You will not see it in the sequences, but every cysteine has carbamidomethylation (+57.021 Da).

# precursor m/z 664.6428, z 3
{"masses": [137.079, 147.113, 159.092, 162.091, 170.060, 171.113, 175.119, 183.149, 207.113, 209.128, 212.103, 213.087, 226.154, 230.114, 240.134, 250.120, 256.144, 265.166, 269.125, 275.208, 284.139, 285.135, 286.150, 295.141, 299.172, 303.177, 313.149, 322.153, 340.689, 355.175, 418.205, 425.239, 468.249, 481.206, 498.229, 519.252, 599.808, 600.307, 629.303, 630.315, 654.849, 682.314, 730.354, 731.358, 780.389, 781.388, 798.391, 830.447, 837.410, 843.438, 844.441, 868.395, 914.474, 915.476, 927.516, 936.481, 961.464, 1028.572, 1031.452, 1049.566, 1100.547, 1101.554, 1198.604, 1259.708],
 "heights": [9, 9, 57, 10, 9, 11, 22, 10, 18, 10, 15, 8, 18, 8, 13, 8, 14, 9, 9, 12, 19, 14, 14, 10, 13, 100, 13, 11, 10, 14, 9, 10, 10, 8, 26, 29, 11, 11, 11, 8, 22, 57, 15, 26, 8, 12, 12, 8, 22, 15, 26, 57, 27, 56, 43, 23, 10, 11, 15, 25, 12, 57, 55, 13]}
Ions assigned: {"175.119": "y_1", "303.177": "y_2", "418.205": "y_3", "519.252": "y_4", "682.314": "y_5", "868.395": "y_6", "1031.452": "y_7", "798.391": "b_7", "961.464": "b_8", "286.150": "y_2-NH3", "240.134": "b_2-H2O", "468.249": "b_4-H2O", "780.389": "b_7-H2O", "295.141": "internal-PTN-H2O", "313.149": "internal-PTN", "159.092": "immonium W"}
Plausible peptides:
  EKIDPTNYYWYTDQR: 99%
Elemental formula: C91H126N22O29; Precursor error: +0.2 ppm; Explained intensity: 35%; Cleavages seen: 8 of 14; From protein: Asparagine--tRNA ligase, cytoplasmic (DPMN_115453, A0A9D4QSH3); Location: 501-515; Neutral mass: 1990.907 Da; Order not fixed by the main ion series: E1-N7

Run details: The sample originates from Dreissena polymorpha. Enzymatic digestion was performed using trypsin. Source instrument: Q Exactive HF.